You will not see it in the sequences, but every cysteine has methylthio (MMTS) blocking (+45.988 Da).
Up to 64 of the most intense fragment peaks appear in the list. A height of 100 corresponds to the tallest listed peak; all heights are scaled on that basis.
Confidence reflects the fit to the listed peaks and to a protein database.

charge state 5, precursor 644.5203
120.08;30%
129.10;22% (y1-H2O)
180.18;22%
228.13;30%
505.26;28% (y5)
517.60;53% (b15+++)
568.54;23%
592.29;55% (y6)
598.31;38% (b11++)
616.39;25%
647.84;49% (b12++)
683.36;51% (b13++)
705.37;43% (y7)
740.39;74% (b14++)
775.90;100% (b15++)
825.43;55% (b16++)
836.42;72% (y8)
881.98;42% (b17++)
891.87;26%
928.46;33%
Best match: KPRPTRAEGSDVANAVLDGADCIMLSGETAK
Estimated probability: 90%
Molecular formula: C132H224N40O47S3; Calculated mass: 3217.5530 Da; Share of listed intensity explained: 78%; Bonds covered: 11 of 30; Taxon: Homo sapiens; Residues the ladder does not order: K1-D11, D18-I23, G27-K31

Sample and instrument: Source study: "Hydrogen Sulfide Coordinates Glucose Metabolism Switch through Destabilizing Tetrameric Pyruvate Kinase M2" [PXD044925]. Sample: Homo sapiens. The digestion used trypsin. How were the ions fragmented? By HCD.